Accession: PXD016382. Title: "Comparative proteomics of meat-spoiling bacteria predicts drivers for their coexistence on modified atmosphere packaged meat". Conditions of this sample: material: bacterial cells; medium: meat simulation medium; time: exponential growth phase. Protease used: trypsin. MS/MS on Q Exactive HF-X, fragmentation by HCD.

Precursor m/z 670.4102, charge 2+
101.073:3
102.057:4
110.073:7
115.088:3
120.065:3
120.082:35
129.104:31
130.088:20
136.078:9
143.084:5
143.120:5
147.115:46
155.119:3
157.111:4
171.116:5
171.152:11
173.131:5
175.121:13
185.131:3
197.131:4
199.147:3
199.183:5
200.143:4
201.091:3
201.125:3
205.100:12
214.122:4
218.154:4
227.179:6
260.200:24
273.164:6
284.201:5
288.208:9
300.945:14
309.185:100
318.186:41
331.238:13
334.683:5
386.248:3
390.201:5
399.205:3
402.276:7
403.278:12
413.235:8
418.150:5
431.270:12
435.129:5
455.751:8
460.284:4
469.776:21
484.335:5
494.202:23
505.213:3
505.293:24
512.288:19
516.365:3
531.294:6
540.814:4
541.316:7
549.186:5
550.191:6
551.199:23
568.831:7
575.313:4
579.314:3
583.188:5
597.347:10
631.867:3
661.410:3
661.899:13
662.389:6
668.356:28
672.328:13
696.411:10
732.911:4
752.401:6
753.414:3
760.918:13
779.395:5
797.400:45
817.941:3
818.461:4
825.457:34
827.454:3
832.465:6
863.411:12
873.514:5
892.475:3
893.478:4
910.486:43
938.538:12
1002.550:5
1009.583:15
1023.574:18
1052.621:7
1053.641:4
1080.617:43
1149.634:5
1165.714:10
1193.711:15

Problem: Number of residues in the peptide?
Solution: The peptide is 12 residues long.

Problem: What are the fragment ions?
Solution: E immonium = 102.057; y1-H2O = 129.104; y1-NH3 = 130.088; y1 = 147.115; y2 = 260.200; y3 = 331.238; y4 = 402.276; b7 2+ = 413.235; b8 2+ = 469.776; b4 = 484.335; b9 2+ = 505.293; b10 2+ = 540.814; b11 2+ = 597.347; precursor-H2O 2+ = 661.410; precursor-NH3 2+ = 661.899; b6 = 696.411; b7 = 825.457; b8 = 938.538; b9 = 1009.583; y10-H2O = 1052.621; b10 = 1080.617; a11 = 1165.714; b11 = 1193.711

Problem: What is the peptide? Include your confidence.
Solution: RLLTPDEIAAIK - confident, 99%
Probably co-isolated: FGLLIEHENIR (2+, m/z 670.88): y1 = 175.121; b2 = 205.100; y2 = 288.208; b3 = 318.186; b4 = 431.270; y4 = 531.294; y5 = 668.356; y6 = 797.400; y7 = 910.486; y8 = 1023.574